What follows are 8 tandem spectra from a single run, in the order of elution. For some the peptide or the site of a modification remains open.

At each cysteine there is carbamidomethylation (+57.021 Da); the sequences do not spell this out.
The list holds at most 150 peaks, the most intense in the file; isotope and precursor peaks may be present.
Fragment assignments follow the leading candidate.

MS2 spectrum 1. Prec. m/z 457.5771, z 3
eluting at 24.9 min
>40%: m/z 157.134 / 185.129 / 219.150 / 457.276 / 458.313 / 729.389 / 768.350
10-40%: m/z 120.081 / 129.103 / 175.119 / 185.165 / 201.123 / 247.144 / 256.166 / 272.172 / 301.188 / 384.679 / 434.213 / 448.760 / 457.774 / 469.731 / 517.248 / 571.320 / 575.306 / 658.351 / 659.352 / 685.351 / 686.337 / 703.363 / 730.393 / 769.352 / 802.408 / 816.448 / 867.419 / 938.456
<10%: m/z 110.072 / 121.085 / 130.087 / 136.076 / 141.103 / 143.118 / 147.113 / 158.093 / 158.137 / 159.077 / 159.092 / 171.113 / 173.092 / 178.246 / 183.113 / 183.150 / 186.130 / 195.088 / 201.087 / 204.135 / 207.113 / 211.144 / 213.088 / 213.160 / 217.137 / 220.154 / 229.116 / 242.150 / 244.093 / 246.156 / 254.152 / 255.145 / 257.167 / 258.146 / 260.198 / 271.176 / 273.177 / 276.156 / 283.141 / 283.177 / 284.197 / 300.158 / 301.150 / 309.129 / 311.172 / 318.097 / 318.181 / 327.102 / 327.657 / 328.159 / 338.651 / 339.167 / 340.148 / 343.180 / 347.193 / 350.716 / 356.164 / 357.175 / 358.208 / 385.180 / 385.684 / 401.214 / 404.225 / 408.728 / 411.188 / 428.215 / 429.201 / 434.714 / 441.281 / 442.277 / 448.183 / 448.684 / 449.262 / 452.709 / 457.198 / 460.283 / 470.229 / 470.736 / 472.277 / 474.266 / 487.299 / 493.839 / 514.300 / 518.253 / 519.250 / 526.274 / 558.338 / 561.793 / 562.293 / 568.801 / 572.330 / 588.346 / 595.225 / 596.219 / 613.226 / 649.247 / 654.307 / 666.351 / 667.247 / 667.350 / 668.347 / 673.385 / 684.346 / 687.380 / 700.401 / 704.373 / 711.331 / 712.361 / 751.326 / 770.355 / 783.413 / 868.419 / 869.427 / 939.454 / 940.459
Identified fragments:
219.150: a2
768.350: y8
120.081: imm F
517.248: y5
175.119: y1
256.166: internal-AIA
384.679: y8++
469.731: y10++
938.456: y10
867.419: y9
247.144: b2
769.352: y8 13C
434.213: y9++
327.657: y6++
711.331: y7
110.072: imm H
220.154: a2 13C
561.793: y12++
385.180: y8++ 13C
654.307: y6
470.229: y10++ 13C
939.454: y10 13C
868.419: y9 13C
318.181: b3
518.253: y5 13C
121.085: imm F 13C
257.167: internal-AIA 13C
526.274: y11++
770.355: y8 13C2
158.093: y1-NH3
434.714: y9++ 13C
328.159: y6++ 13C
751.326: y8-NH3
940.459: y10 13C2
562.293: y12++ 13C
284.197: internal-VAI
385.684: y8++ 13C2
869.427: y9 13C2
309.129: internal-GGHG
470.736: y10++ 13C2
Candidates:
  FVAIAVGGHGGNNR picked at isotope +2 - almost certain

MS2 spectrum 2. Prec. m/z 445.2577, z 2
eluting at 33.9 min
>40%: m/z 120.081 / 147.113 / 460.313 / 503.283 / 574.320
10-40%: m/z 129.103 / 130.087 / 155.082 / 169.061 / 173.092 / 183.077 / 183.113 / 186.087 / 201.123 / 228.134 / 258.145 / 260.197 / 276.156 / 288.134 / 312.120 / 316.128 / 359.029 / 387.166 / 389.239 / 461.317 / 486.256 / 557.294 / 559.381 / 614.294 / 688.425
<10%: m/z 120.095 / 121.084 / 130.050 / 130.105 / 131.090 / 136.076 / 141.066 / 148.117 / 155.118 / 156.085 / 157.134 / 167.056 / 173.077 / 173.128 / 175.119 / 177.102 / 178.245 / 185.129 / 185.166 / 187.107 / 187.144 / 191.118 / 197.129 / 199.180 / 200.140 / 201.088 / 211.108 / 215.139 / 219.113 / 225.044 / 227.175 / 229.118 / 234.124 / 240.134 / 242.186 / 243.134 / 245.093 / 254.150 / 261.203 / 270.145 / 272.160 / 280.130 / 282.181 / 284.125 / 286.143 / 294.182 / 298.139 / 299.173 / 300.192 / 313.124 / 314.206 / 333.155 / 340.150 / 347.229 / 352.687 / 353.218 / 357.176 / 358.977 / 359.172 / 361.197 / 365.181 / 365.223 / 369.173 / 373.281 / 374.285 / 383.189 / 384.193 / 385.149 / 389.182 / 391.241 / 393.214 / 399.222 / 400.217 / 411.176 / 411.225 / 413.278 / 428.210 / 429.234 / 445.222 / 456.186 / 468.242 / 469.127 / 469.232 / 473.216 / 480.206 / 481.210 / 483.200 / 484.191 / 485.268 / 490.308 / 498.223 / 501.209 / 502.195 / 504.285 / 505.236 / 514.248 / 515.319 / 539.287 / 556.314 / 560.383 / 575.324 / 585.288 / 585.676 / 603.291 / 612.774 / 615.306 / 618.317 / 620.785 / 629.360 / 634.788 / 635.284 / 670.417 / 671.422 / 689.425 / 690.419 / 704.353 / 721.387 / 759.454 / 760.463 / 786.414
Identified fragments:
147.113: y1
460.313: y4
260.197: y2
130.087: y1-NH3
129.103: y1-H2O
559.381: y5
173.092: a2
183.077: b2-H2O
688.425: y6
312.120: b3-H2O
461.317: y4 13C
670.417: y6-H2O
201.088: b2
560.383: y5 13C
373.281: y3
282.181: internal-VSI-H2O
689.425: y6 13C
671.422: y6-H2O 13C
261.203: y2 13C
242.186: y2-H2O
300.192: internal-VSI
759.454: y7
148.117: y1 13C
429.234: internal-EVSI
498.223: b5-H2O
314.206: internal-SIL
313.124: b3-H2O 13C
131.090: y1-NH3 13C
760.463: y7 13C
374.285: y3 13C
130.105: y1-H2O 13C
413.278: internal-VSIL
Candidates:
  EAEVSILK picked at isotope +1 - almost certain

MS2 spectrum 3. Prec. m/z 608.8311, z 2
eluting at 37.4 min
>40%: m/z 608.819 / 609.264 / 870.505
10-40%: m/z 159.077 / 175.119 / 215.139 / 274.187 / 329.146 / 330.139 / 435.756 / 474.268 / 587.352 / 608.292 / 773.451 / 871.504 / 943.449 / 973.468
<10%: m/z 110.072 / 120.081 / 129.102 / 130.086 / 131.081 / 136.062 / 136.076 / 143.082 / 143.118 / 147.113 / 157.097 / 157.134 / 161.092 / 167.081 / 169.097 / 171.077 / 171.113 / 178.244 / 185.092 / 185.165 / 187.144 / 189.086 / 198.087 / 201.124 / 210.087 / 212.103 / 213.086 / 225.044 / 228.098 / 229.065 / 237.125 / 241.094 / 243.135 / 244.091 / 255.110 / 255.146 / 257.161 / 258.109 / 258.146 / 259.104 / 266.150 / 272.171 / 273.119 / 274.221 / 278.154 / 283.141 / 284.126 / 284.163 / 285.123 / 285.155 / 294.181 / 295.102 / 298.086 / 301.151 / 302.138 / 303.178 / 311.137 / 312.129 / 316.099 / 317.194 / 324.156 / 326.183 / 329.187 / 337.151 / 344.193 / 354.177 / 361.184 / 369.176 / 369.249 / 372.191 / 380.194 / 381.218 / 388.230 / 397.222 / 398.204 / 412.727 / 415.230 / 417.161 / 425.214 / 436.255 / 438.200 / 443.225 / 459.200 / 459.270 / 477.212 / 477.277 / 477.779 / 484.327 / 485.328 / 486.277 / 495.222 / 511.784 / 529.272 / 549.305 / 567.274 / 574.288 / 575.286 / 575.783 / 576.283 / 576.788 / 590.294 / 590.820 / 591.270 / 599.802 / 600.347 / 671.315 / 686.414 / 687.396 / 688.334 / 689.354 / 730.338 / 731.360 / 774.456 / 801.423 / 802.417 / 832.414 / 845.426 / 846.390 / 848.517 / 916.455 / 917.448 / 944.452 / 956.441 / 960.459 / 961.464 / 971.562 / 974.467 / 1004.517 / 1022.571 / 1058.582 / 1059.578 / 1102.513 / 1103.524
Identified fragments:
870.505: y8
435.756: y8++
773.451: y7
871.504: y8 13C
587.352: y5
175.119: y1
474.268: y4
329.146: b4-H2O
159.077: b2
361.184: y3
686.414: y6
1058.582: y10
477.277: y9-H2O++
228.098: b3-H2O
131.081: a2
774.456: y7 13C
284.163: internal-PSV
436.255: y8++ 13C
266.150: internal-PSV-H2O
477.779: y9-H2O++ 13C
1059.578: y10 13C
486.277: y9++
Candidates:
  ASSTPSVIIGER - almost certain
Protein: Copper amine oxidase-like protein (Moth_2343, Q2RG10); Organism: Moorella thermoacetica; Cleavage: one end was not made by the enzyme

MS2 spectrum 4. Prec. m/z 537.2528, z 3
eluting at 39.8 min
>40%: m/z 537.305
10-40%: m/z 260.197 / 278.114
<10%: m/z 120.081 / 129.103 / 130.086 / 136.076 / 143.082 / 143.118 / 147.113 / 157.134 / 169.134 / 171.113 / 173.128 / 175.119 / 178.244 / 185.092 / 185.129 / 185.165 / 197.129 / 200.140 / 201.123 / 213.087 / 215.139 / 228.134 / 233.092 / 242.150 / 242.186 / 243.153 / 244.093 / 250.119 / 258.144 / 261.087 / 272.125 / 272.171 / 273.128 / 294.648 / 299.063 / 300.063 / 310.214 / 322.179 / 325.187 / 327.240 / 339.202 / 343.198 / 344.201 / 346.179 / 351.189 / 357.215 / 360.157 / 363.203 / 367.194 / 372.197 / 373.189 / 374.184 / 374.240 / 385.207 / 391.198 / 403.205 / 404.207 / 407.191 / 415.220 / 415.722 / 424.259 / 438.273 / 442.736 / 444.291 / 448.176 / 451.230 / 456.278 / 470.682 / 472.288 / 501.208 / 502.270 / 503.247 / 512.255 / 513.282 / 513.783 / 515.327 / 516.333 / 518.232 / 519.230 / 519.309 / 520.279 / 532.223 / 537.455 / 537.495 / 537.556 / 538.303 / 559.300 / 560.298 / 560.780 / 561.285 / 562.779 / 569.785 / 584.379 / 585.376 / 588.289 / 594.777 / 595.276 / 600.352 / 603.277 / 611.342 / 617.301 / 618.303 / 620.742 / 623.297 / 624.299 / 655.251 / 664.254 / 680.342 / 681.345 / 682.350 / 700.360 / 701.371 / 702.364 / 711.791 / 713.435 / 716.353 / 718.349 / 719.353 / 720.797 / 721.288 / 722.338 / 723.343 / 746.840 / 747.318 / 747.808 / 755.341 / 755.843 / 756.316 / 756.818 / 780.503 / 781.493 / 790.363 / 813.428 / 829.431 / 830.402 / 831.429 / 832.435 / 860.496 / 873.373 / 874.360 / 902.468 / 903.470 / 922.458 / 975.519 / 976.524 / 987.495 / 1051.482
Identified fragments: nothing assigned
Candidates: no confident match

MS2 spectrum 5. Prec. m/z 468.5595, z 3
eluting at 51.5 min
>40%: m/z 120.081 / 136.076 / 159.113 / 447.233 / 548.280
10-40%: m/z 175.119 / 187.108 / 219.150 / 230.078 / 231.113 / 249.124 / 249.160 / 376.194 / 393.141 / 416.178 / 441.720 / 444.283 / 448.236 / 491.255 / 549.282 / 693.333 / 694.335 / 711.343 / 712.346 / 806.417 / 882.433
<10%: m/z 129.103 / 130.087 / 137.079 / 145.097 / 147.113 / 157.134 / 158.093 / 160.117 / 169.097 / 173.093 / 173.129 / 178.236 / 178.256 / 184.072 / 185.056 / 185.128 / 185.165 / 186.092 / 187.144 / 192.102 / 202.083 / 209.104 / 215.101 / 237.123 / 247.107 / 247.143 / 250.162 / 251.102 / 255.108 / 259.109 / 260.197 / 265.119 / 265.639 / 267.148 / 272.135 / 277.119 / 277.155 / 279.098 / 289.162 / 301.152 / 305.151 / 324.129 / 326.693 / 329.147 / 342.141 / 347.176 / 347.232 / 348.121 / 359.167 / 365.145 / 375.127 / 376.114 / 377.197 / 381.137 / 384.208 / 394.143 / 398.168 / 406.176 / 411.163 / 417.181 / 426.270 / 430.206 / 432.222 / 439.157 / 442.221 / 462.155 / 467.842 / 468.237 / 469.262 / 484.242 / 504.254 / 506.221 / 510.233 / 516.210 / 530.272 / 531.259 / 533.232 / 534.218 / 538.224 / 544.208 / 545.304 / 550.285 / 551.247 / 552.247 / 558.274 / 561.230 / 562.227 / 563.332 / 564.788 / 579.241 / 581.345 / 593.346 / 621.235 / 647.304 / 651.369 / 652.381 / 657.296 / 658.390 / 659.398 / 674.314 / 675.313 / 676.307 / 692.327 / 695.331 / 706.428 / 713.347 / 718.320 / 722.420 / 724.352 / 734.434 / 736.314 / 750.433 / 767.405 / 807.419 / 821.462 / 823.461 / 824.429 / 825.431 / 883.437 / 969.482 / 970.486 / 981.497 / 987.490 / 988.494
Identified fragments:
136.076: imm Y
548.280: y5
159.113: a2
447.233: y4
711.343: y6
376.194: y3
393.141: internal-NDY
693.333: y6-H2O
549.282: y5 13C
230.078: internal-ND
712.346: y6 13C
187.108: b2
416.178: b4
175.119: y1
448.236: y4 13C
806.417: y7-H2O
694.335: y6-H2O 13C
249.160: internal-YL-CO
137.079: imm Y 13C
277.155: internal-YL
824.429: y7
807.419: y7-H2O 13C
394.143: internal-NDY 13C
377.197: y3 13C
398.168: b4-H2O
202.083: internal-SN
561.230: b5-H2O
551.247: a5
145.097: internal-TA-CO
359.167: y3-NH3
579.241: b5
251.102: internal-DY-CO
160.117: a2 13C
272.135: y2-NH3
530.272: y5-H2O
237.123: internal-YT-CO
692.327: b6
969.482: y8-H2O
279.098: internal-DY
289.162: y2
825.431: y7 13C
158.093: y1-NH3
506.221: internal-NDYL
674.314: b6-H2O
329.147: internal-VND
184.072: internal-SN-H2O
173.093: internal-TA
247.107: internal-YT-H2O
970.486: y8-H2O 13C
417.181: b4 13C
675.313: b6-H2O 13C
987.490: y8
430.206: y4-NH3
301.152: b3
552.247: a5 13C
265.639: y5-H2O++
550.285: y5 13C2
713.347: y6 13C2
265.119: internal-YT
169.097: b2-H2O
250.162: internal-YL-CO 13C
988.494: y8 13C
Candidates:
  SVNDYLYTASNR picked at isotope +1 - almost certain

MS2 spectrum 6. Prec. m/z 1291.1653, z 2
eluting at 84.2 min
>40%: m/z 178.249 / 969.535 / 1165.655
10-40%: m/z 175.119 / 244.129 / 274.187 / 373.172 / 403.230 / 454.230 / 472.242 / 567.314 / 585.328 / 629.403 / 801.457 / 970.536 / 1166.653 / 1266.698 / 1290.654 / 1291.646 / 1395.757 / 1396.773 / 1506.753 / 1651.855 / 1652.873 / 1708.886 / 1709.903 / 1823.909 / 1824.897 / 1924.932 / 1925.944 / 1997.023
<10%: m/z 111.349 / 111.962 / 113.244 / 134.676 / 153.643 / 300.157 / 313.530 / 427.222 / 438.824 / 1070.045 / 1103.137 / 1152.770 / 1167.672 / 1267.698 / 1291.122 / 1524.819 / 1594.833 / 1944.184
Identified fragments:
969.535: y9
1165.655: y11
970.536: y9 13C
629.403: y5
1290.654: precursor++
373.172: b4
1166.653: y11 13C
1266.698: y12
274.187: y2
175.119: y1
1925.944: y19 13C
1651.855: y16
1708.886: y17
454.230: b5-H2O
1924.932: y19
1823.909: y18
1824.897: y18 13C
567.314: b6-H2O
472.242: b5
1709.903: y17 13C
244.129: b3
585.328: b6
801.457: y7
1506.753: y14-NH3
403.230: y3
1395.757: y13
1267.698: y12 13C
300.157: internal-AEV
1594.833: y15
Candidates:
  TAAEVLATDGGAQETPVPAGDIIEVR picked at isotope +1 - almost certain

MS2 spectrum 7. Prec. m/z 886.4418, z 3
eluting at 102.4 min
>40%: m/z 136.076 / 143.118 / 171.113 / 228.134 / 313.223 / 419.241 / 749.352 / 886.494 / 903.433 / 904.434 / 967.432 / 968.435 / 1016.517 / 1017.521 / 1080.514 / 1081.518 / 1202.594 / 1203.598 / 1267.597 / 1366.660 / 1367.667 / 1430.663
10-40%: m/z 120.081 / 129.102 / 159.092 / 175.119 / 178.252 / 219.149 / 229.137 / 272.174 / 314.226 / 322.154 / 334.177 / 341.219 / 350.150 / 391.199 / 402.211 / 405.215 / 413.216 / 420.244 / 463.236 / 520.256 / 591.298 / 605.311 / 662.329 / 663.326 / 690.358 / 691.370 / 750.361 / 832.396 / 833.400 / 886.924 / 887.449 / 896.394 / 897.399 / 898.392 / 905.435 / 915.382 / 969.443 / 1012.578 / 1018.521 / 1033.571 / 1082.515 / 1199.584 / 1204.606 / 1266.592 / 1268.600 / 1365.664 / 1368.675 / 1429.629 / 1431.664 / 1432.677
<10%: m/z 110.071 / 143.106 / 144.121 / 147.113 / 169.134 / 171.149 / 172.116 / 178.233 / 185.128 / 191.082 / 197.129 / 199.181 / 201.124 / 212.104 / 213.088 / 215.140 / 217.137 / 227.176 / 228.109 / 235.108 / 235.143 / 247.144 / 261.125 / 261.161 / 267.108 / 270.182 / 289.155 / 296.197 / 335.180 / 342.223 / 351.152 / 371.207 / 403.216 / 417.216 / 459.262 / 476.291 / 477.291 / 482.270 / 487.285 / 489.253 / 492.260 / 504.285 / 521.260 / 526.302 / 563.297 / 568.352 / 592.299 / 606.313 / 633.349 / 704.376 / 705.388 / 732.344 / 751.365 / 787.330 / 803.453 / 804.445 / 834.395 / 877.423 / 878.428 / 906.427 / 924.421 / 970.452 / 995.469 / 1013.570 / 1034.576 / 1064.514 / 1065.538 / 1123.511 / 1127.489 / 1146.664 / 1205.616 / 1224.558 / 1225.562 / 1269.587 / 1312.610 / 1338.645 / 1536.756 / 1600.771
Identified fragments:
228.134: y4-NH3++
136.076: imm Y
897.399: b17-NH3++
175.119: y1
832.396: b16-H2O++
915.382: b8
1033.571: y9
272.174: y2
787.330: b7
1146.664: y10
1127.489: b10
1034.576: y9 13C
Candidates:
  RQDGSQDQPDLAQ[Deamidated]ALGEVIYVTPR - less likely
  RQDGSQDQPDLAQALGEVIYVTPR picked at isotope +1 - less likely
The 1 Da shift has two readings: isotope or deamidation.

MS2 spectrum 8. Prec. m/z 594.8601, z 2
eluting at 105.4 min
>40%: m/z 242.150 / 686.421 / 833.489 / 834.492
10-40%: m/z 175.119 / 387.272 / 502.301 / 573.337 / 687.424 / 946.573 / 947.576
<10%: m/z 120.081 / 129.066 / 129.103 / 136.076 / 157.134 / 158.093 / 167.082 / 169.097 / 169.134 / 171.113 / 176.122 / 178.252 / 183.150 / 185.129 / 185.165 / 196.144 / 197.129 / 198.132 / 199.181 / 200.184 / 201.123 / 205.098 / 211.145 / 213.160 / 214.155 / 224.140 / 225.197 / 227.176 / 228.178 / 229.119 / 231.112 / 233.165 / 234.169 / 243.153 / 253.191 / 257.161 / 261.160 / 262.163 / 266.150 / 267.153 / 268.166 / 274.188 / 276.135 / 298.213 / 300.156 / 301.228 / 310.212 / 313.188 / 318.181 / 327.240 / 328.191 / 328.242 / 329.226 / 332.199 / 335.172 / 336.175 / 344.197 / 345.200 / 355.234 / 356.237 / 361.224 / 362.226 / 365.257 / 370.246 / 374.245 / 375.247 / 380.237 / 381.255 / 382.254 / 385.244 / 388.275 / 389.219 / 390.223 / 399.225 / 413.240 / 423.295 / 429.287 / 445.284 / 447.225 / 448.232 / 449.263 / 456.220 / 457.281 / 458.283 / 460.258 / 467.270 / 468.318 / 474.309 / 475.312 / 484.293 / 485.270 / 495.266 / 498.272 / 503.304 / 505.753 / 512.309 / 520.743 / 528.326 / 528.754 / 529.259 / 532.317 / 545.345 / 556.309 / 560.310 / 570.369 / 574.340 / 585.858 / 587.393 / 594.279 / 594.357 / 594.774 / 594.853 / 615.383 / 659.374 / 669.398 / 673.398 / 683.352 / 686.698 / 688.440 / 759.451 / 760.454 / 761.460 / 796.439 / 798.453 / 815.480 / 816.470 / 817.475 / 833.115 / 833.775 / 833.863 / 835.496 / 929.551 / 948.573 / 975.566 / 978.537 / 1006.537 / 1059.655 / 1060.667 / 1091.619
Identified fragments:
833.489: y7
686.421: b7
834.492: y7 13C
242.150: b3
946.573: y8
573.337: y5
947.576: y8 13C
387.272: y3
502.301: b5
687.424: b7 13C
175.119: y1
574.340: y5 13C
233.165: internal-IF-CO
355.234: b4
199.181: internal-II-CO
261.160: internal-IF
327.240: a4
243.153: b3 13C
214.155: a3
474.309: a5
274.188: y2
120.081: imm F
503.304: b5 13C
227.176: internal-II
300.156: internal-LAD
388.275: y3 13C
374.245: internal-IIF
835.496: y7 13C2
257.161: y2-NH3
447.225: internal-FLAD
816.470: y7-NH3
1059.655: y9
370.246: y3-NH3
129.066: b2
356.237: b4 13C
1060.667: y9 13C
485.270: y4-NH3
948.573: y8 13C2
475.312: a5 13C
413.240: internal-LADL
556.309: y5-NH3
185.165: internal-LV-CO
234.169: internal-IF-CO 13C
157.134: internal-AI-CO
669.398: y6-NH3
158.093: y1-NH3
399.225: internal-ADLV
262.163: internal-IF 13C
229.119: internal-DL
328.242: a4 13C
213.160: internal-LV
815.480: y7-H2O
817.475: y7-NH3 13C
587.393: a6
200.184: internal-II-CO 13C
185.129: internal-AI
332.199: internal-FLA
484.293: b5-H2O
445.284: internal-AIIF
615.383: b6
201.123: internal-DL-CO
224.140: b3-H2O
375.247: internal-IIF 13C
228.178: internal-II 13C
176.122: y1 13C
929.551: y8-NH3
298.213: internal-AII
448.232: internal-FLAD 13C
Candidates:
  GAIIFLADLVR picked at isotope +1 - almost certain

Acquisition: The specimen is from Moorella thermoacetica ATCC 39073. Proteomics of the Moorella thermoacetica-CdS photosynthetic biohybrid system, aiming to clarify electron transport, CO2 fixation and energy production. The sample: strain: ATCC 39073. Enzymatic digestion was performed using trypsin. Peptides were fragmented with HCD and the spectra were recorded on Orbitrap Fusion Lumos.